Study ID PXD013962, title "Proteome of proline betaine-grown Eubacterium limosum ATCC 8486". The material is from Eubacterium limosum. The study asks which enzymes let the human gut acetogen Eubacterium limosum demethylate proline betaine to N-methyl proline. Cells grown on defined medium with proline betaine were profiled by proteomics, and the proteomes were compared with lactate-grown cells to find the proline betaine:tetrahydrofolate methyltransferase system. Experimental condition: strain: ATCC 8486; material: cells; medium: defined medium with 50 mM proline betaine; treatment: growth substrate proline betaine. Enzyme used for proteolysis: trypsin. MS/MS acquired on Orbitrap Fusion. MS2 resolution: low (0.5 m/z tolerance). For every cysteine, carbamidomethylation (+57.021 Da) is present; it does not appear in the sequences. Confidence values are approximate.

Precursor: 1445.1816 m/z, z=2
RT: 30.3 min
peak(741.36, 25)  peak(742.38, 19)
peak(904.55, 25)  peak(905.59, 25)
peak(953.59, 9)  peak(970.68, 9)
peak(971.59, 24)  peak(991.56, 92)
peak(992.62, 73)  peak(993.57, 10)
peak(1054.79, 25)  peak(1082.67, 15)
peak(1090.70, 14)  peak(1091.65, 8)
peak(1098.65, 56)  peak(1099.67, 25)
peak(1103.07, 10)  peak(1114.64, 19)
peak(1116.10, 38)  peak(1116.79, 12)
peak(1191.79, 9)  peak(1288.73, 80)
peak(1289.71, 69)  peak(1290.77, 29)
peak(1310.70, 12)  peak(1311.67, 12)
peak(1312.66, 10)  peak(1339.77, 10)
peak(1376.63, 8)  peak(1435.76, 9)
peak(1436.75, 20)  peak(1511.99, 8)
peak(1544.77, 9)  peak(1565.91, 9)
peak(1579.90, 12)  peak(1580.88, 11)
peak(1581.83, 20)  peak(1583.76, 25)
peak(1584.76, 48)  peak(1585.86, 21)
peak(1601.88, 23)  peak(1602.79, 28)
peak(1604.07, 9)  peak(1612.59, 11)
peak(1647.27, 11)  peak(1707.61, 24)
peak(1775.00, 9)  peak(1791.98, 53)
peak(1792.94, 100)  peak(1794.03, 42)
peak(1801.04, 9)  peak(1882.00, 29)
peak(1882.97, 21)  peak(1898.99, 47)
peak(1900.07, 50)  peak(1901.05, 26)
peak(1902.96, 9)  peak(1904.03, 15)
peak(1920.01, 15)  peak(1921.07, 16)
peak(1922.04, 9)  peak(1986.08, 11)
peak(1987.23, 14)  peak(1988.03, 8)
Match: NVTVVAEQEQPDGSFPTVSYPNPEER (0.90)
Modifications: none | Elemental formula: C125H189N33O46 | Calculated monoisotopic mass: 2888.3464 Da | Explained intensity: 57% | Residues the ladder does not order: N1-E9, P11-D12, G13-S14, P21-R26
Labelled peaks:
- y6, 741.36
- y7, 904.55
- b9-NH3, 953.59
- b9, 970.68
- y8, 991.56
- y8 iso1, 992.62
- y9, 1090.70
- y9 iso1, 1091.65
- b10, 1098.65
- b10 iso1, 1099.67
- y10, 1191.79
- y11, 1288.73
- y11 iso1, 1289.71
- b12, 1310.70
- a13, 1339.77
- y12, 1435.76
- y14, 1579.90
- y14 iso1, 1580.88
- b15-H2O, 1583.76
- b15, 1601.88
- b15 iso1, 1602.79
- y16, 1791.98
- b18-NH3, 1882.00
- b18-NH3 iso1, 1882.97
- b18, 1898.99
- b18 iso1, 1900.07
- y17-NH3, 1902.96
- y17, 1920.01
- y17 iso1, 1921.07
- b19, 1986.08
- b19 iso1, 1987.23